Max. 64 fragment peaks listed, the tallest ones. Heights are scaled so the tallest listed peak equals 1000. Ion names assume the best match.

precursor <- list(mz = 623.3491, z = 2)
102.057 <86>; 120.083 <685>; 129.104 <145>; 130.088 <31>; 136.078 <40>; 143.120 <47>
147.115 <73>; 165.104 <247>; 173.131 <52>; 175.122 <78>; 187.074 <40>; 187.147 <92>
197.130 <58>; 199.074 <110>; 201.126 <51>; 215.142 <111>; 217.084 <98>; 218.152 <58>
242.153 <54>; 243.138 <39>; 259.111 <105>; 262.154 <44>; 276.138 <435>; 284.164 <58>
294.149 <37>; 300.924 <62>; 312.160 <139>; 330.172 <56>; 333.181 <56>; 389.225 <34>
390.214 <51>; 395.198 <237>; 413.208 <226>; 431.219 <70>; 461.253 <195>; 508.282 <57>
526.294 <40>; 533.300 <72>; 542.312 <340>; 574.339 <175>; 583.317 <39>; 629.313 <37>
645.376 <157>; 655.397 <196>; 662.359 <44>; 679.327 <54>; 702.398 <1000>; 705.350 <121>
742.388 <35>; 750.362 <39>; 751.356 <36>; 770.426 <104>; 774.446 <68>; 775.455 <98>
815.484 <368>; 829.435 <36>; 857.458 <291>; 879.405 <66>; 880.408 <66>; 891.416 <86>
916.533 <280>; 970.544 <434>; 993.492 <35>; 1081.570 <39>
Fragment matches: 175.12 = y1, 262.15 = y2, 390.21 = y3, 461.25 = y4, 574.34 = y5, 645.38 = y6, 702.40 = y7, 815.48 = y8, 916.53 = y9, 217.08 = b2, 330.17 = b3, 431.22 = b4, 199.07 = b2-H2O, 312.16 = b3-H2O, 413.21 = b4-H2O, 526.29 = b5-H2O, 583.32 = b6-H2O, 102.06 = a1, 242.15 = internal-LGA
Proposed sequence: ESLTLGAIAQSR
Certainty: firm
Formula: C52H92N16O19
Bond coverage: 10 of 11
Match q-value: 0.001
Observed mass: 1244.684 Da
Another precursor seems to contribute: KAWENLSFGEGDTVDAK (3+, m/z 622.98): 147.12 = y1, 218.15 = y2, 333.18 = y3, 533.30 = y5, 629.31 = b5, 705.35 = y7, 829.44 = b7, 891.42 = y9

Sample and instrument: Protease: trypsin. MS instrument: Q Exactive HF-X | fragmentation: HCD.